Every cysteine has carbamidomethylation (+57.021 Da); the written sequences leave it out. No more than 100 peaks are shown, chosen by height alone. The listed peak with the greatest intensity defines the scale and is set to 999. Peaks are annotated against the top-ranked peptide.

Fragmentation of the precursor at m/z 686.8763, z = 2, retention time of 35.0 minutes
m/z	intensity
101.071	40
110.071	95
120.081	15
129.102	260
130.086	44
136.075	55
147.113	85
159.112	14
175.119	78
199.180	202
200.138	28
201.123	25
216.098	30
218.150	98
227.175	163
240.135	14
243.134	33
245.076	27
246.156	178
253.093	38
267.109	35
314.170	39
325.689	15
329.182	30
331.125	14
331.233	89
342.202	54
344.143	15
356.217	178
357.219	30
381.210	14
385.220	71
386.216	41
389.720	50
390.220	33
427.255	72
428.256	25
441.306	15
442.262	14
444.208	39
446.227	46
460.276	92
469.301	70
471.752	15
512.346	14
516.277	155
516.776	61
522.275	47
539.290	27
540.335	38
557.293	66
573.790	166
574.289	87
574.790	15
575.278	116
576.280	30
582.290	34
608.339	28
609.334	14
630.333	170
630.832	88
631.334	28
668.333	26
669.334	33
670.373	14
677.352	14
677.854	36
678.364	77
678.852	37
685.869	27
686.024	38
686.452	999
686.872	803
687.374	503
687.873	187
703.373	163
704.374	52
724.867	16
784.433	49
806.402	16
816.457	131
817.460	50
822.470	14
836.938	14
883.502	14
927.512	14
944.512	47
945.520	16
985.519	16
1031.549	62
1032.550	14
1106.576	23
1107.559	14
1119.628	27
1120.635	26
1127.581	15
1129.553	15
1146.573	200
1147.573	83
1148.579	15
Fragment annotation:
imm Q	101.071
y1+	175.119
a2+	199.180
SQ internal	216.098
b2+	227.175
y2+	246.156
SQL internal	329.182
DSQ internal	331.125
b3+	342.202
LKEA internal	442.262
LDSQ internal	444.208
y9++	516.277
y9++ isotope	516.776
b5+	557.293
y10++	573.790
y10++ isotope	574.289
y10++ 2nd isotope	574.790
y5+	575.278
y5+ isotope	576.280
y11++	630.333
y11++ isotope	630.832
y11++ 2nd isotope	631.334
b6+	670.373
prec-NH3++	678.364
prec++	686.872
prec++ isotope	687.374
prec++ 2nd isotope	687.873
y6+	703.373
y6+ isotope	704.374
y7+	816.457
y7+ isotope	817.460
b8+	927.512
y8+	944.512
y8+ isotope	945.520
y9+	1031.549
y9+ isotope	1032.550
y10-NH3+	1129.553
y10+	1146.573
y10+ isotope	1147.573
y10+ 2nd isotope	1148.579
Proposed peptide: ILDSQLKEAEAR 99%
Mass error: +1.6 ppm; Matched intensity: 55%; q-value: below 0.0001; Neutral mass: 1371.738 Da

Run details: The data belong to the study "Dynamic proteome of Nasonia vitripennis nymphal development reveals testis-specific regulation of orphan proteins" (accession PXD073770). The sample is from Nasonia vitripennis. Proteins were proteolysed with trypsin. Instrument | Q Exactive HF.